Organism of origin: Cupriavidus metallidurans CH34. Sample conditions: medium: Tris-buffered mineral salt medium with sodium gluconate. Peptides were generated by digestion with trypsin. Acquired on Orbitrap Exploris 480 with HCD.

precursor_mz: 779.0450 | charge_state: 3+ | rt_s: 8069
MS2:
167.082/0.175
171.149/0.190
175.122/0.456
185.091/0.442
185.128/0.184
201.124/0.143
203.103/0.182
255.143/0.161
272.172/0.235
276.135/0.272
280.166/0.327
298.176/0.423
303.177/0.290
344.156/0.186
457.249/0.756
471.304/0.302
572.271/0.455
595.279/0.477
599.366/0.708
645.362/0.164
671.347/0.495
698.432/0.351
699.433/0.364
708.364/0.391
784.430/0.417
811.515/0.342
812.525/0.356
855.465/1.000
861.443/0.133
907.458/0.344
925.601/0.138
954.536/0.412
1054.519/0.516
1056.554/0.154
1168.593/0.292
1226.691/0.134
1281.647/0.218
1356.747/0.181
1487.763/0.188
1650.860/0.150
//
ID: NTQLQDTFGMNMVALVDGQPR (90%)
Formula: C98H159N29O33S2
Explained intensity: 26%
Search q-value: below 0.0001
Observed mass: 2334.113 Da
Residues whose order the peaks leave open: N1-Q3, L4-M12, V16-Q19
Assigned peaks: y1 at 175.122; y2-NH3 at 255.143; y2 at 272.172; b3 at 344.156; y6 at 671.347; y7 at 784.430; y8 at 855.465; y9 at 954.536
Apparently also in the isolation window: TTPSIIAYMEDGEILVGAPAKR, charge 3, m/z 778.08; its peaks: b2 at 203.103; y4 at 471.304; y6 at 599.366; y7 at 698.432; y8 at 811.515